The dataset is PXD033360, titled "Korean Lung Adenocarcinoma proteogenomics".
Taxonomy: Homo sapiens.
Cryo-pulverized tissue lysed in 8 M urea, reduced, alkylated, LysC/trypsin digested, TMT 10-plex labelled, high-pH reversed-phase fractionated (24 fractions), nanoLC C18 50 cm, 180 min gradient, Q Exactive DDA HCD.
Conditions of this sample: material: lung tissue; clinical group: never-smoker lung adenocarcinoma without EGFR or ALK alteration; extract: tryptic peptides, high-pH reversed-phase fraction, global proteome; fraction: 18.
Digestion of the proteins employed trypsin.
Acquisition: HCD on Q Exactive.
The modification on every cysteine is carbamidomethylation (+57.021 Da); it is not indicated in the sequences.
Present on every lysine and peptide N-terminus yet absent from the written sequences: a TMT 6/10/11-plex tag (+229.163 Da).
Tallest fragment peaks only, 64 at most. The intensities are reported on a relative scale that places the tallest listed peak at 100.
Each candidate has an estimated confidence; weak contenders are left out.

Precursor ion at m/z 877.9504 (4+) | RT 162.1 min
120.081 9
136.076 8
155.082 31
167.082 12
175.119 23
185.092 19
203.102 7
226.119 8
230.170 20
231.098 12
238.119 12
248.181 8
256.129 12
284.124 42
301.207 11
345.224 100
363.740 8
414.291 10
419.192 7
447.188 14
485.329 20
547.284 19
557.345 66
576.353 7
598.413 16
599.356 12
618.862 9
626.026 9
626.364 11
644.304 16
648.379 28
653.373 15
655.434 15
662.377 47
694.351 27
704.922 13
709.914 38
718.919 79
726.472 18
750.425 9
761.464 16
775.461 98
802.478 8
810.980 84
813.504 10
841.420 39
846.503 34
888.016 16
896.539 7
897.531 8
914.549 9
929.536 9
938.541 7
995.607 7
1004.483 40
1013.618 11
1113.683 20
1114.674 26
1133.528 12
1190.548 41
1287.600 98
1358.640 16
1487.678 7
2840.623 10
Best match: ALALGASTVM(+15.99)M(+15.99)GSLLAATTEAPGEYFFSDGIR
Match confidence: probable
Chemical formula: C152[13C]4H247N36[15N]O50S2
Mass error: +7.3 ppm
Share of listed intensity explained: 46%
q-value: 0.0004
From protein: Inosine-5'-monophosphate dehydrogenase 2 (IMPDH2, P12268)
Residues: 376-407
Organism: Homo sapiens
Precursor neutral mass: 3507.772 Da
Order not fixed by the main ion series: M10-T19, S28-D29, G30-I31
Fragment matches:
y1 +R 175.119
y3 +GI 345.224
y5 +SD 547.284
y6 +F 694.351
y7 +F 841.420
y8 +Y 1004.483
y9 +E 1133.528
y10 +G 1190.548
y11 +P 1287.600
y11^2+ 644.304
y12 +A 1358.640
y13 +E 1487.678
b1 +A 301.207
b2 +L 414.291
b3 +A 485.329
b4 +L 598.413
b5 +G 655.434
b6 +A 726.472
b7 +S 813.504
b8 +T 914.549
b9 +V 1013.618
b8-H2O 896.539
b9-H2O 995.607
internal APG 226.119
internal PGE 284.124
internal PGEY 447.188
immonium F 120.081
immonium Y 136.076
cleaved tag 230.170